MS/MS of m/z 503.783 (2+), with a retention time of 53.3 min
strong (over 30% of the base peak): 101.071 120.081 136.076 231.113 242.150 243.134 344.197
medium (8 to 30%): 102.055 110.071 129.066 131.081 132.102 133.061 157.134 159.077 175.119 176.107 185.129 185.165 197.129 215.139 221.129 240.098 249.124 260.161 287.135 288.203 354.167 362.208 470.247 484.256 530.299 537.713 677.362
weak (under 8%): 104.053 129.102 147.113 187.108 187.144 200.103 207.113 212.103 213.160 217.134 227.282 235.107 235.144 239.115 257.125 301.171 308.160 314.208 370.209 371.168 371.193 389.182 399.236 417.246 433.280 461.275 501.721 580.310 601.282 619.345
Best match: FTLVSAQQL
Confidence: near certain, 99%
Not ruled out: none found
Molecular formula: C46H75N11O14; Calculated monoisotopic mass: 1005.5495 Da; Residues the ladder does not order: F1-T2, S5-A6
Peak assignments: 120.081 [Imm-F]; 101.071 [Imm-Q]; 344.197 [b3-H2O]; 243.134 [y2-NH3]; 231.113 [b2-H2O]; 242.150 [y2-H2O]; 221.129 [a2]; 249.124 [b2]; 132.102 [y1]; 260.161 [y2]; 362.208 [b3]; 287.135 [internal SAQ]; 530.299 [b5-H2O]; 433.280 [a4]; 371.193 [y3-NH3]; 314.208 [internal TLV]; 370.209 [y3-H2O]; 461.275 [b4]; 619.345 [b6]

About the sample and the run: Enzyme: trypsin. Fragmentation was done with HCD.